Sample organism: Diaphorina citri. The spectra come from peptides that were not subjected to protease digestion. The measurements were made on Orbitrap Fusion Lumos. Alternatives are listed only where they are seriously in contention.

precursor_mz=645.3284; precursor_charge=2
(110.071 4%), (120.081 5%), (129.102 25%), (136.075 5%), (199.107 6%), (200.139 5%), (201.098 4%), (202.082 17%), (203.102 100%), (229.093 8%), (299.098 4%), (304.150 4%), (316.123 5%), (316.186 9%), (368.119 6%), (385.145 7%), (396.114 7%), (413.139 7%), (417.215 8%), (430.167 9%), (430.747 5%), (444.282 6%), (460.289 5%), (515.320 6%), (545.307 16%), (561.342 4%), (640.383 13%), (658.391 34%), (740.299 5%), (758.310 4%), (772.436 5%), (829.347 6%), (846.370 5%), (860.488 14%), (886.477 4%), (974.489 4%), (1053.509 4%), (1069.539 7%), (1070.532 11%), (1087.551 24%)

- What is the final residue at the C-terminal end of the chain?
  Serine, written S.

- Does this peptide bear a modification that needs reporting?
  None.

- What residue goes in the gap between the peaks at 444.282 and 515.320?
  Taking the difference yields 71.038, in agreement with alanine (A), residue mass 71.037.

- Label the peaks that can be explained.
  imm F 120.081; internal PT 199.107; internal AK 200.139; internal NN-CO 201.098; b2 202.082; y2 203.102; internal NN 229.093; b3-NH3 299.098; b3 316.123; y3 316.186; b4-NH3 413.139; internal PTFA 417.215; b4 430.167; y8++ 430.747; y4 444.282; internal FAKL 460.289; y5 515.320; internal PTFAK 545.307; internal PTFAKL 658.391; b7-NH3 758.310; b8-NH3 829.347; b8 846.370; y8 860.488; b10-H2O 1069.539; b10-NH3 1070.532; b10 1087.551

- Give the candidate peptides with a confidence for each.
  SNNNPTFAKLPS (0.99)

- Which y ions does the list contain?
  y2, y3, y4, y5 and y8.

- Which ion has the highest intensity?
  Identity of m/z 203.102: y2 - the last 2 residues (PS), charge 1+.

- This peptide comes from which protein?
  Flocculation protein FLO11-like (LOC103511253, A0A1S3D5Y9), residues 348 to 359.